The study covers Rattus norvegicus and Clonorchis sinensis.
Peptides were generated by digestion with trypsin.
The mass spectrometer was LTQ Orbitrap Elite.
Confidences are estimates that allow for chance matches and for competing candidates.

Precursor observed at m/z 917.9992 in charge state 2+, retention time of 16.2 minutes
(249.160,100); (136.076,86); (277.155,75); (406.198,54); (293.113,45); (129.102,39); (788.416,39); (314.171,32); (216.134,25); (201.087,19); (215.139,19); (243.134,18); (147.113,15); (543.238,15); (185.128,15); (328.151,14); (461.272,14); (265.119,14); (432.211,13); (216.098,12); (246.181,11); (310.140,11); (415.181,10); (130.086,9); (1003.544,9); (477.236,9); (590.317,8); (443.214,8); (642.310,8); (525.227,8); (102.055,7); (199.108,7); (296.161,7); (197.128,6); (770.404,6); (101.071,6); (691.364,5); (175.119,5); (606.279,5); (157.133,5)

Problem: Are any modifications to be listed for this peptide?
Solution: None to report.

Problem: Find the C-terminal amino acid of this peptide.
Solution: The residue is lysine (K).

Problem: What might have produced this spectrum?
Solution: IYELAEISKPTESQVK (confidence 99%)

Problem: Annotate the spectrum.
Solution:
101.071 imm Q
102.055 imm E
129.102 y1-H2O+
130.086 y1-NH3+
136.076 imm Y
147.113 y1+
157.133 int(LA-CO)
185.128 int(LA)
199.108 int(PT)
201.087 int(AE)
215.139 int(EL-CO)
216.098 int(SQ)
216.134 int(SK)
243.134 int(EL)
246.181 y2+
249.160 a2+
265.119 int(YE-CO)
277.155 b2+
293.113 int(YE)
296.161 int(ELA-H2O)
310.140 int(PTE-H2O)
314.171 int(ELA)
328.151 int(PTE)
406.198 b3+
415.181 int(PTES)
443.214 int(ELAE)
461.272 y4+
477.236 int(YELA)
543.238 int(PTESQ)
590.317 b5+
642.310 int(PTESQV)
691.364 y6+
770.404 y7-H2O+
788.416 y7+
1003.544 y9+

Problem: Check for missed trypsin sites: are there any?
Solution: No.

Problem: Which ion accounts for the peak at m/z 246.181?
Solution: The peak at m/z 246.181 belongs to y2+, i.e. the last 2 residues (VK), charge 1+.